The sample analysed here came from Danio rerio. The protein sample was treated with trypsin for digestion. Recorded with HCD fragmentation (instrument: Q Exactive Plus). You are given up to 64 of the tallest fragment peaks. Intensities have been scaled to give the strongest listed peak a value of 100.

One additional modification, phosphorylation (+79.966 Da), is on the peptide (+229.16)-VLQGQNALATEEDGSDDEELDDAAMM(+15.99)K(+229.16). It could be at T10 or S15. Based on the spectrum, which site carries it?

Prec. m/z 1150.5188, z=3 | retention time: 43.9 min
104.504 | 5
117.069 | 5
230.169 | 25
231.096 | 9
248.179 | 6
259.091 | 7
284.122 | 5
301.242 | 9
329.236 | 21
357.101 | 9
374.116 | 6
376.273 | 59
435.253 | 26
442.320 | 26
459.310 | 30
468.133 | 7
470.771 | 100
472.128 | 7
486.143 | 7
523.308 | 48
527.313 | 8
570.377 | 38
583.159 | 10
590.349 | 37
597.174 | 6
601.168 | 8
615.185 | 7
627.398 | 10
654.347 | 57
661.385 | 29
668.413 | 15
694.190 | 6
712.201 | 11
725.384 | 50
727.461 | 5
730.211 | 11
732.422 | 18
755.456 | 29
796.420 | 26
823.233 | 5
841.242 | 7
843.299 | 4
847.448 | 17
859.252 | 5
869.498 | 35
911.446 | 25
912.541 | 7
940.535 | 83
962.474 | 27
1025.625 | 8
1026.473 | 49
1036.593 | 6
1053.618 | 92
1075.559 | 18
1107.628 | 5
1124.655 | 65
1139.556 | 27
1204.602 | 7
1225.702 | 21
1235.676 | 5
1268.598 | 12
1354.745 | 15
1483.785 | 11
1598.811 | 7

The fragment evidence, b10 at 1225.702, b11 at 1354.745 and b12 at 1483.785, agrees with S15 but not with T10. The site is S15, that is, (+229.16)-VLQGQNALATEEDGS(+79.97)DDEELDDAAMM(+15.99)K(+229.16).

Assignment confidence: 99%
Ions assigned: b8 at 1053.618, b7 at 940.535, b9 at 1124.655, y1 at 376.273, y3 at 654.347, y4 at 725.384, y7 at 1026.473, y2 at 523.308, b3 at 570.377, y3-CH4SO at 590.349, b6 at 869.498, y2-CH4SO at 459.310, y4-CH4SO at 661.385, b5 at 755.456, y7-CH4SO at 962.474, y8 at 1139.556, y5 at 796.420, b2 at 442.320, y6 at 911.446, tag ion at 230.169, b10 at 1225.702, b1 at 329.236, y5-CH4SO at 732.422, y8-CH4SO at 1075.559, y6-CH4SO at 847.448, b11 at 1354.745, y9 at 1268.598, b12 at 1483.785, b4 at 627.398, a1 at 301.242, TE internal at 231.096, a8 at 1025.625, y9-CH4SO at 1204.602, a7 at 912.541, EE internal at 259.091, b13 at 1598.811, b8-NH3 at 1036.593, EED internal at 374.116, a5 at 727.461, b9-NH3 at 1107.628